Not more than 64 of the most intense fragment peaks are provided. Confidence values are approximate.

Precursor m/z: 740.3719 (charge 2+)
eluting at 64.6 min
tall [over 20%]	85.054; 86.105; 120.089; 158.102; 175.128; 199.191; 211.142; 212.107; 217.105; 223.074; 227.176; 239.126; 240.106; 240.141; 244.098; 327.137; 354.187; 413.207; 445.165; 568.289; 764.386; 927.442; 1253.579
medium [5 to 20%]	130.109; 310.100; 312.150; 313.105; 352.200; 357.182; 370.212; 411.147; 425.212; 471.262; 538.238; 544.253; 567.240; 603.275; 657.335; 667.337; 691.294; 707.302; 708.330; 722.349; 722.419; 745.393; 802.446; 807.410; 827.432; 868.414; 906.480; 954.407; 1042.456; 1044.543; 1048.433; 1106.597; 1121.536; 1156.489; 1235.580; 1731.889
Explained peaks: 227.18 [b_2], 425.21 [y_3], 667.34 [y_5], 764.39 [y_6], 927.44 [y_7], 1042.46 [y_8], 1156.49 [y_9], 1235.58 [y_10-H2O], 1253.58 [y_10]
Rank 1: LIPNDYPLESYR
Match confidence: very high
Calculated mass: 1478.7405 Da
Intensity explained: 20%
Neutral mass: 1478.729 Da

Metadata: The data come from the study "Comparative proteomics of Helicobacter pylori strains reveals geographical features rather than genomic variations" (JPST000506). Sample details: organism: Helicobacter pylori. The protease here was trypsin.